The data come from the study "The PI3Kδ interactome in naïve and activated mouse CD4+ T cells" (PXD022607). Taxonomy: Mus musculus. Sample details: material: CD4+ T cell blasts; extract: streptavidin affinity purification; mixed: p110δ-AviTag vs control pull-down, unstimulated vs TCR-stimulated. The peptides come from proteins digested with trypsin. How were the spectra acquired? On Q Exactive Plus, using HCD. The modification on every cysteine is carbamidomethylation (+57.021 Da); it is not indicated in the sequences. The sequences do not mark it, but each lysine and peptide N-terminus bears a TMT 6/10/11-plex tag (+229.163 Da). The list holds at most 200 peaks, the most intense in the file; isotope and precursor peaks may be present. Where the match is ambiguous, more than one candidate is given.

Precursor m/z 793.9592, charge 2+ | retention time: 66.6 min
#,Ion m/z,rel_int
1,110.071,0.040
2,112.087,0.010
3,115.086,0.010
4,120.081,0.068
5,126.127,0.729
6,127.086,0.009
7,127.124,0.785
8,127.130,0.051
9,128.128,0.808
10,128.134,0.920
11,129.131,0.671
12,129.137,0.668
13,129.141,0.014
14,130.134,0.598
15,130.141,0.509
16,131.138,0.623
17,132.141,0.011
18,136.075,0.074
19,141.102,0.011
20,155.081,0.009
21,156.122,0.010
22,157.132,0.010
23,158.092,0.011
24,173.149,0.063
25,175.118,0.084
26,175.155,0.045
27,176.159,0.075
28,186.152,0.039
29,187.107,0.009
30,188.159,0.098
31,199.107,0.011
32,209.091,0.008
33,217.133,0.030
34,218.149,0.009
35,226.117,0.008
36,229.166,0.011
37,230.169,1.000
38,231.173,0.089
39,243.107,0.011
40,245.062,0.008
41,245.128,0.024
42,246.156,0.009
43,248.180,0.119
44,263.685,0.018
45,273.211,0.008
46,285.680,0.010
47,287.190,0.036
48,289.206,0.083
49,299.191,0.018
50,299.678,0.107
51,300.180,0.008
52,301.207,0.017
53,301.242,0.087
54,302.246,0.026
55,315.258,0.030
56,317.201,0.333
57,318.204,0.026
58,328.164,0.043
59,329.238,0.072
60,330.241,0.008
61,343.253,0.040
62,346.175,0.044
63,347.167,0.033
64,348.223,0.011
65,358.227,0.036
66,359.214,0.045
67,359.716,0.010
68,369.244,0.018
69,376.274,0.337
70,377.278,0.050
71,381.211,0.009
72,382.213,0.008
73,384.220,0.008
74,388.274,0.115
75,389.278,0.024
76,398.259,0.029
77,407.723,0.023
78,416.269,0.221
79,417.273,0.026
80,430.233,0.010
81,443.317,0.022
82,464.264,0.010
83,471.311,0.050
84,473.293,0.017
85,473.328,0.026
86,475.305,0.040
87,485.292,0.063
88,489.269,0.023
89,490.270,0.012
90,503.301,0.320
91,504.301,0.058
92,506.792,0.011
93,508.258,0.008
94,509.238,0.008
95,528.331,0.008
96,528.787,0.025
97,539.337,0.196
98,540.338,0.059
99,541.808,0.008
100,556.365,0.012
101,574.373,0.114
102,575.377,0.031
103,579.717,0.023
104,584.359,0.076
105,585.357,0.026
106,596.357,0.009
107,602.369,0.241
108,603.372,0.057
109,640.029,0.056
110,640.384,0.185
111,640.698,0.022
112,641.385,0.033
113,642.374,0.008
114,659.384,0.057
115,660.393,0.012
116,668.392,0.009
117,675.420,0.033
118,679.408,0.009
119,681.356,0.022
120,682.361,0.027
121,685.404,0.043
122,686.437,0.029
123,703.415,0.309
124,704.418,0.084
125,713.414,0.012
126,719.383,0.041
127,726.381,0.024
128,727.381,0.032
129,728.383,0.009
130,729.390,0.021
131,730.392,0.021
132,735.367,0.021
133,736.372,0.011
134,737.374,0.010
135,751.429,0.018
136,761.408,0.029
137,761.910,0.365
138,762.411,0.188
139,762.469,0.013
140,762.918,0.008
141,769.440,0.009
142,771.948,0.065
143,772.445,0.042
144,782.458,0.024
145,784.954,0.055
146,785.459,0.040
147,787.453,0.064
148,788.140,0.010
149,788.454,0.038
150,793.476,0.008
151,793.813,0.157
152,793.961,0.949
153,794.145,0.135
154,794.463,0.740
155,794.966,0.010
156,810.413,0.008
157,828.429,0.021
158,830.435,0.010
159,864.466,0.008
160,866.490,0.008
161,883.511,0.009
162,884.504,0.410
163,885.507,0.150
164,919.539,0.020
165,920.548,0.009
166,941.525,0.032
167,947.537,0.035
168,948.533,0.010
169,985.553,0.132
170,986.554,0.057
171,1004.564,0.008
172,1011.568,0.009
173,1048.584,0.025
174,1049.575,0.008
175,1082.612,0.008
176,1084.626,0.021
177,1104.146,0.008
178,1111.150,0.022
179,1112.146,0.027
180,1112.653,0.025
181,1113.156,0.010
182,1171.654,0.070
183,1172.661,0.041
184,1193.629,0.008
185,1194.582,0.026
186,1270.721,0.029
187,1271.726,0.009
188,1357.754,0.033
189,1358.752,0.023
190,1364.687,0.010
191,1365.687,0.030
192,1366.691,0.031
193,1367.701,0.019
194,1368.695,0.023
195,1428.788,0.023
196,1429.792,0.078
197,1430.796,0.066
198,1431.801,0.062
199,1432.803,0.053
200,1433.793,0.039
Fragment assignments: 376.274 (y1), 539.337 (y2), 640.384 (y3), 787.453 (y4), 884.504 (y5), 985.553 (y6), 1084.626 (y7), 1171.654 (y8), 1270.721 (y9), 317.201 (b1), 416.269 (b2), 503.301 (b3), 602.369 (b4), 703.415 (b5), 947.537 (b7), 1048.584 (b8), 769.440 (y4-H2O), 866.490 (y5-H2O), 398.259 (b2-H2O), 485.292 (b3-H2O), 584.359 (b4-H2O), 685.404 (b5-H2O), 782.458 (b6-H2O), 1193.629 (b9-H2O), 289.206 (a1), 388.274 (a2), 475.305 (a3), 574.373 (a4), 675.420 (a5), 919.539 (a7), 784.954 (p-H2O(2+)), 793.961 (p(2+)), 187.107 (VS internal), 199.107 (TP internal), 217.133 (PF-CO internal), 245.128 (PF internal), 328.164 (TPF-H2O internal), 346.175 (TPF internal), 509.238 (PFTY internal), 120.081 (imm. F), 136.075 (imm. Y), 230.169 (intact tag), 126.127 (reporter), 127.124 (reporter), 127.130 (reporter), 128.128 (reporter), 128.134 (reporter), 129.131 (reporter), 129.137 (reporter), 129.141 (reporter), 130.134 (reporter), 130.141 (reporter), 131.138 (reporter), 132.141 (reporter 13C), 231.173 (intact tag 13C), 318.204 (b1 13C), 377.278 (y1 13C), 389.278 (a2 13C), 417.273 (b2 13C), 504.301 (b3 13C), 540.338 (y2 13C), 575.377 (a4 13C), 585.357 (b4-H2O 13C), 603.372 (b4 13C), 641.385 (y3 13C), 704.418 (b5 13C), 785.459 (p-H2O(2+) 13C), 788.454 (y4 13C), 794.463 (p(2+) 13C), 794.966 (p(2+) 13C2), 885.507 (y5 13C), 920.548 (a7 13C), 948.533 (b7 13C), 986.554 (y6 13C), 1172.661 (y8 13C), 1271.726 (y9 13C)
Rank 1: SVSVTPFTYK
Conf.: 0.99
Mods: only the fixed ones; Calculated mass: 1585.9121 Da; Mass error: -5.2 ppm; Intensity explained: 78%; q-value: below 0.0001; Organism: Mus musculus; Neutral mass: 1585.904 Da; Order taken from the database: none